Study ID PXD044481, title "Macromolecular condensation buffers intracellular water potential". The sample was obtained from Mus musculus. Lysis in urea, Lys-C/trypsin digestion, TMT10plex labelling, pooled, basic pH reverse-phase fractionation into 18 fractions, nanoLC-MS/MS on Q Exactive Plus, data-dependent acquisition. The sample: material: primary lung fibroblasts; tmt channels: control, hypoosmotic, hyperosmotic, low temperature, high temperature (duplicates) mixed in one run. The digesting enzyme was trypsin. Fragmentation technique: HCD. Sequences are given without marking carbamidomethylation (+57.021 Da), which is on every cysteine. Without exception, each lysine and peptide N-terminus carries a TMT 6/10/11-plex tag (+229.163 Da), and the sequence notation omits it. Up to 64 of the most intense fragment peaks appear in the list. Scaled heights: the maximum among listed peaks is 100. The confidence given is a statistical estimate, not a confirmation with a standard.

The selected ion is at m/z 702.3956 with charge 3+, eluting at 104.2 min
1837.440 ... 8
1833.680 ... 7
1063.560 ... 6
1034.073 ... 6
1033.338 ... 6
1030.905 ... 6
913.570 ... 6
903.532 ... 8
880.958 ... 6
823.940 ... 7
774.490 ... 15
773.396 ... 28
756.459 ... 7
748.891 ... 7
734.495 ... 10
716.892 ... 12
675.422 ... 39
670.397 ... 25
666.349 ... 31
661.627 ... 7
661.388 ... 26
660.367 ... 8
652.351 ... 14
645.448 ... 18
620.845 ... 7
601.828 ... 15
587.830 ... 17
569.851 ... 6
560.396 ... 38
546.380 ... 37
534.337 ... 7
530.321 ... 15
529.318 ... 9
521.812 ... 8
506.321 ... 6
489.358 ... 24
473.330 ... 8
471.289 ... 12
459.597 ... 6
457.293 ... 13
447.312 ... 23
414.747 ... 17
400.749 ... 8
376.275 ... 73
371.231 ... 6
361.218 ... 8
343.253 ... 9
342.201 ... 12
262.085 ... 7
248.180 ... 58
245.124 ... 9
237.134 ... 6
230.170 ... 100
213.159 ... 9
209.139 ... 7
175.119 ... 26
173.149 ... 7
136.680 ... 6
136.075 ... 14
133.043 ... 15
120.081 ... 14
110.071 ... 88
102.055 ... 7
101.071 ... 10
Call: RQVQSLTCEVDALK
ID confidence: 0.99
Other candidates: n/a
Modifications: only the fixed ones; Formula: C84[13C]8H159N23[15N]2O28S; Calculated mass: 2104.1716 Da; Mass error: -3.2 ppm; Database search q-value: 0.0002; Protein's organism: Mus musculus; Order taken from the database: R1-Q4
Identified fragments: 101.071 is immonium Q, 102.055 is immonium E, 133.043 is immonium C(cam), 230.170 is intact tag, 371.231 is b4(2+), 376.275 is y1, 414.747 is b5(2+), 471.289 is b6(2+), 489.358 is y2, 521.812 is b7(2+), 560.396 is y3, 601.828 is b8(2+), 666.349 is b9(2+), 675.422 is y4, 773.396 is b11(2+), 774.490 is y5, 903.532 is y6, 1063.560 is y7